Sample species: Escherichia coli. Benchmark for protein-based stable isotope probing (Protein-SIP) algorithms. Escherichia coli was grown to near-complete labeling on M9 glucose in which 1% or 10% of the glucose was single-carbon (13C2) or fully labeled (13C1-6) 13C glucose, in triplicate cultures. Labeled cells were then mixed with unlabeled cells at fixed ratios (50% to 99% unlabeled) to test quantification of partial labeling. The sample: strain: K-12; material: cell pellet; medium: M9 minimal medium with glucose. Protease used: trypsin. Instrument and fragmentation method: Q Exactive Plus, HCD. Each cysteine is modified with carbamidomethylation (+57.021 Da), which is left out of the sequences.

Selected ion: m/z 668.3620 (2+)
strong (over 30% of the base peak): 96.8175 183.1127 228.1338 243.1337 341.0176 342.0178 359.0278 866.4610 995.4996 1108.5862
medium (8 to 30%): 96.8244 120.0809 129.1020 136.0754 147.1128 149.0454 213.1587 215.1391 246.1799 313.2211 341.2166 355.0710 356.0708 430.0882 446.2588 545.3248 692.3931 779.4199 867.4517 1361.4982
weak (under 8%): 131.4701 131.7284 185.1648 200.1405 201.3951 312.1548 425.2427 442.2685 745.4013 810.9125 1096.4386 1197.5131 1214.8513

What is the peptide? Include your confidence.
AGVLESSFVAEVK (0.99)

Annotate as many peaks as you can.
y1 +K at 147.11, y2 +V at 246.18, y4 +AE at 446.26, y5 +V at 545.32, y6 +F at 692.39, y7 +S at 779.42, y8 +S at 866.46, y9 +E at 995.50, y10 +L at 1108.59, b3 +AGV at 228.13, b4 +L at 341.22, y1-H2O at 129.10, a3 at 200.14, a4 at 313.22, internal VL-CO at 185.16, internal VL at 213.16, internal LE-CO at 215.14, internal LE at 243.13, imm. F at 120.08

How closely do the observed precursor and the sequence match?
Theory gives m/z 668.3614; the error is then +0.9 ppm.

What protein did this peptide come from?
Ketol-acid reductoisomerase (NADP(+)) (ilvC, P58256), residues 203 to 215.

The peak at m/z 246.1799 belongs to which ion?
Assignment for m/z 246.1799: y2, i.e. the last 2 residues (VK), charge 1+.

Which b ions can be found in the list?
b3 and b4.